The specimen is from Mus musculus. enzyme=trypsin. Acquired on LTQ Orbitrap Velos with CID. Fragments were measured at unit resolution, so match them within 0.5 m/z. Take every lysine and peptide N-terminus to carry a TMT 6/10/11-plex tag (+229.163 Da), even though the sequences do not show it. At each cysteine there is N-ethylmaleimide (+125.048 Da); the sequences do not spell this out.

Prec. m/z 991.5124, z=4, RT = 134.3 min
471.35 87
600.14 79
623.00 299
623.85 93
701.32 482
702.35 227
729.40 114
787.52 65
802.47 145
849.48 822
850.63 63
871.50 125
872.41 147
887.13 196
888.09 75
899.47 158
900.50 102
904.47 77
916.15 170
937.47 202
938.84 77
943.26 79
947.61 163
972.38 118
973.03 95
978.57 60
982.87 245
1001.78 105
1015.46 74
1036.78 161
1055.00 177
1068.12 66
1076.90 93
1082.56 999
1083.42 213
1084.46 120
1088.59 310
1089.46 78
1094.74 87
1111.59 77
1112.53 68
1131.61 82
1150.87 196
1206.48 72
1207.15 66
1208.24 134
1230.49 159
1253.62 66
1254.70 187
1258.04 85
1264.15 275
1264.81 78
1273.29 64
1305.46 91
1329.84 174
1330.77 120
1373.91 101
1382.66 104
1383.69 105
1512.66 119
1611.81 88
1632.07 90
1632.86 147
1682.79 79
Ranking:
1. SAVLISSKPGCFVAGADINMLSSCTTPQEATR [0.90]
Chemical formula: C165[13C]8H282N42[15N]2O55S3; Calculated mass: 3961.9993 Da; Cleavages seen: 9 of 31; Protein: Trifunctional enzyme subunit alpha, mitochondrial (Hadha, Q8BMS1); Residues whose order the peaks leave open: S1-L4, I5-K8, P9-A16, D17-I18, N19-M20, C24-T25, P27-R32
Explained peaks: 701.32 y6 | 802.47 y7 +T | 1131.61 y9 +CT | 1305.46 y11 +SS | 1682.79 y28 2+ | 600.14 b4 | 623.00 b8 2+ | 1036.78 b16 2+ | 1150.87 b18 2+ +DI | 1273.29 b20 2+ +NM | 1329.84 b21 2+ +L | 1632.07 b26 2+ | 1264.15 b20-H2O 2+ | 937.47 y16-H2O 2+ or b13 2+ | 973.03 y17-H2O 2+ or b14 2+ | 702.35 y6 M+1